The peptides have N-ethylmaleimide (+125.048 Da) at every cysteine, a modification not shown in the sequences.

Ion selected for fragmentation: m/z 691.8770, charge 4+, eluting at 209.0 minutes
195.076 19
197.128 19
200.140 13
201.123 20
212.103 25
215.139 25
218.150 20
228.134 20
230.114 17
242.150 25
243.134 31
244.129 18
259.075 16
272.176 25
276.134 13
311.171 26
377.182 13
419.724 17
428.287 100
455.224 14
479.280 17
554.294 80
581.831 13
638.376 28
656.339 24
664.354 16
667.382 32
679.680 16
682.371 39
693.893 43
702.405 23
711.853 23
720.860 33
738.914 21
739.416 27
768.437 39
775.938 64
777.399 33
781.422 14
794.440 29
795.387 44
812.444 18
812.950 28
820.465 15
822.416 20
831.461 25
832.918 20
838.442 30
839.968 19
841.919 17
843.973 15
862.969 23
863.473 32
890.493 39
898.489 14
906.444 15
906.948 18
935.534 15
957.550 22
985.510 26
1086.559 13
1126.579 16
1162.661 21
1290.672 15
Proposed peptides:
* KDPNVINGFTQFQLNLQEHIPLAK [99%]
Calculated monoisotopic mass: 2763.4708 Da
Precursor mass error: +2.9 ppm
Measured neutral mass: 2763.479 Da
Order taken from the database: K1-D2, P3-N4, N15-L16, Q17-I20, P21-L22, A23-K24
Peak identities:
195.076 19 none
197.128 19 none
200.140 13 y2-H2O
201.123 20 y2-NH3
212.103 25 PN internal
215.139 25 none
218.150 20 y2
228.134 20 IN internal
230.114 17 TQ internal
242.150 25 QL internal
243.134 31 none
244.129 18 b2
259.075 16 none
272.176 25 none
276.134 13 QF internal
311.171 26 PNV internal
377.182 13 FTQ internal
419.724 17 b8 2+
428.287 100 y4
455.224 14 b4
479.280 17 none
554.294 80 b5
581.831 13 y10 2+
638.376 28 y11 2+
656.339 24 none
664.354 16 none
667.382 32 b6
679.680 16 none
682.371 39 none
693.893 43 y12-NH3 2+
702.405 23 y12 2+
711.853 23 none
720.860 33 none
738.914 21 none
739.416 27 none
768.437 39 none
775.938 64 y13 2+
777.399 33 none
781.422 14 b7
794.440 29 none
795.387 44 none
812.444 18 none
812.950 28 none
820.465 15 none
822.416 20 none
831.461 25 y14-NH3 2+
832.918 20 none
838.442 30 b8
839.968 19 y14 2+
841.919 17 none
843.973 15 none
862.969 23 none
863.473 32 none
890.493 39 y15 2+
898.489 14 none
906.444 15 none
906.948 18 none
935.534 15 y8
957.550 22 none
985.510 26 b9
1086.559 13 b10
1126.579 16 none
1162.661 21 y10
1290.672 15 none

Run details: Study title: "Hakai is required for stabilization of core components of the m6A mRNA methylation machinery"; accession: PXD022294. The sample was sourced from Drosophila melanogaster. Conditions of this sample: strain: S2R+; material: cells; genotype: control knockdown (lacZ dsRNA). Enzyme used for proteolysis: trypsin. Instrument = Q Exactive Plus; fragmentation = HCD.